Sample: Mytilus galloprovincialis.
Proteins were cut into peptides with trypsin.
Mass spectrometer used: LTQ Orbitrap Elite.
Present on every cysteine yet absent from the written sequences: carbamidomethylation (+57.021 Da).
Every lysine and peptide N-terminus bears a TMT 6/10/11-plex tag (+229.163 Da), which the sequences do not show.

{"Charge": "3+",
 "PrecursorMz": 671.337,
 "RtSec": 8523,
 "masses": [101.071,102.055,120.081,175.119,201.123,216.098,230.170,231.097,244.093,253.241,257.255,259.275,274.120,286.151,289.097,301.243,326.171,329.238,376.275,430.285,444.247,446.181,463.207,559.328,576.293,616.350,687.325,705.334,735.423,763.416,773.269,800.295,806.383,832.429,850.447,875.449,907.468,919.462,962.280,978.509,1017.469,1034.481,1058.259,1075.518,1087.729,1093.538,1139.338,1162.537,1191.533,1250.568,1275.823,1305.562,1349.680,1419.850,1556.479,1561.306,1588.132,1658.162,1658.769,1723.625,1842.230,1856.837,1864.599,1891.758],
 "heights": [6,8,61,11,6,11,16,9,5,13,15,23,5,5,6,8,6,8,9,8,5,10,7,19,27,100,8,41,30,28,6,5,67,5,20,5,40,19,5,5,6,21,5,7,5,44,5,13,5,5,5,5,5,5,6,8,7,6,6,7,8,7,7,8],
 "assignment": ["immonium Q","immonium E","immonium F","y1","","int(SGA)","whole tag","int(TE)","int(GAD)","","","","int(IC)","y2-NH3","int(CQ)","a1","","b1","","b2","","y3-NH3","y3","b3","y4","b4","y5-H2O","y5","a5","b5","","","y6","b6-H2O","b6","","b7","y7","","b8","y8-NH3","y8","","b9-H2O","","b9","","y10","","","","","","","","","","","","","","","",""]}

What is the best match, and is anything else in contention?
VTEGFSGADLTEICQR, 0.99

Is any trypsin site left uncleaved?
No missed sites.

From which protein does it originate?
Transitional endoplasmic reticulum ATPase (MGAL_10B073396, A0A8B6DJV9), residues 619 to 634.

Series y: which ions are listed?
y1, y3, y4, y5, y6, y7, y8 and y10.

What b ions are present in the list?
b1, b2, b3, b4, b5, b6, b7, b8 and b9.